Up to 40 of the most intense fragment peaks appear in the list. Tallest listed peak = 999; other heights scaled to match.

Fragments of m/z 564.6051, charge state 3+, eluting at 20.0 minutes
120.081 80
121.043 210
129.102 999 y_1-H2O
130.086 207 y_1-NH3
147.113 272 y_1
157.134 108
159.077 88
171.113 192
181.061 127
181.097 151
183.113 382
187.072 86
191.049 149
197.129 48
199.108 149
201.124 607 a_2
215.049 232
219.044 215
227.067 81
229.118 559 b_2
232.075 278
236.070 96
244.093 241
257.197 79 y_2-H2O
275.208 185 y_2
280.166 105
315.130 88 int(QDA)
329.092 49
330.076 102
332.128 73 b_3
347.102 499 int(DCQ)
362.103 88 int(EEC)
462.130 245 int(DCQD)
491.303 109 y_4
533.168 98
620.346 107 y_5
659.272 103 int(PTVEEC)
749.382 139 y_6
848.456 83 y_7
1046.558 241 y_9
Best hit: IDCQDAPTVEECIKK
Match probability: 99%
Mods: none | Elemental formula: C70H118N18O26S2 | Precursor error: +1.7 ppm | Explained intensity: 59% | Backbone bonds with an ion: 9 of 14 | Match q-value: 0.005 | Measured neutral mass: 1690.793 Da | Stretches of unproven order: I1-D2, Q4-A6, P7-T8, C12-I13

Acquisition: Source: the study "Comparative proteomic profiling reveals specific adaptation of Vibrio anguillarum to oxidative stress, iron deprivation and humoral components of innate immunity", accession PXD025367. Sample details: organism: Vibrio anguillarum. Proteolysis was carried out with trypsin. Fragment spectra were generated by HCD and measured on Q Exactive.